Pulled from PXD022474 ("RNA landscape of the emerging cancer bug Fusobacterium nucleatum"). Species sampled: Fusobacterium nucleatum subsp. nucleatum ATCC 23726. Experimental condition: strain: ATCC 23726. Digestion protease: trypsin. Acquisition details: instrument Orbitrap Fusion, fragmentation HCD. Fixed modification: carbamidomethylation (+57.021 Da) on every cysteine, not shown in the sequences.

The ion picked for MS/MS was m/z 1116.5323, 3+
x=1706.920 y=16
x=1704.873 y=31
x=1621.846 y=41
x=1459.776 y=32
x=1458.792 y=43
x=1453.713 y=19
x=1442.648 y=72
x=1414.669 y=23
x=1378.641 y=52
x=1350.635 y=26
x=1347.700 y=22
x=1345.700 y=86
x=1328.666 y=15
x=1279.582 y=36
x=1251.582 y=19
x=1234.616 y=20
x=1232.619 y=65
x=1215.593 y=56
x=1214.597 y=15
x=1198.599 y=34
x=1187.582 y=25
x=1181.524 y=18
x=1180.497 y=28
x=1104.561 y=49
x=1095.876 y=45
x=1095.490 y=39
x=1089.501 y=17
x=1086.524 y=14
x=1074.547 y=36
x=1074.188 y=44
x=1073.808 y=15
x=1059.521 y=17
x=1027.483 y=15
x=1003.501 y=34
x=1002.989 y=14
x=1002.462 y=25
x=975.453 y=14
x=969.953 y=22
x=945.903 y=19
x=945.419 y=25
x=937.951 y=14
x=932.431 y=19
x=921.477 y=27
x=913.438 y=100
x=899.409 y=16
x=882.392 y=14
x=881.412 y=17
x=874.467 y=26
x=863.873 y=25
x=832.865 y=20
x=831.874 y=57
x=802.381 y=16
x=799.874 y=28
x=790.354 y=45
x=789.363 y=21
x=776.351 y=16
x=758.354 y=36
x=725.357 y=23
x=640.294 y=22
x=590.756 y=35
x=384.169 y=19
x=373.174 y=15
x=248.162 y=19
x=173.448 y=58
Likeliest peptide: M[+15.9949]QLREDNYNVYHM[+15.9949]YIIQTENRNELTK
Match probability: 0.99
Modifications: oxidation on M1 and oxidation on M13
Calculated mass: 3346.5711 Da
Error: +1.2 ppm
Share of listed intensity explained: 46%
Bonds covered: 13 of 25
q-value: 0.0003
Protein match: DegT/DnrJ/EryC1/StrS aminotransferase family protein (degT, D5RFH1)
Species: Fusobacterium nucleatum
Assignments:
y2+ +TK	248.162
y7+	874.467
y8+ +E	1003.501
y9+ +T	1104.561
y10+ +Q	1232.619
y11+ +I	1345.700
y12+ +I	1458.792
y13+ +Y	1621.846
b6+	789.363
b9+ +NYN	1180.497
b9++	590.756
b10+ +V	1279.582
b10++	640.294
b11+ +Y	1442.648
b12++ +H	790.354
b13++ +M[+15.9949]	863.873
b14++ +Y	945.419
y10-H2O+	1214.597
y10-NH3+	1215.593
y11-NH3+	1328.666
b6-CH4SO+	725.357
b8-CH4SO+	1002.462
b11-CH4SO+	1378.641
a10+	1251.582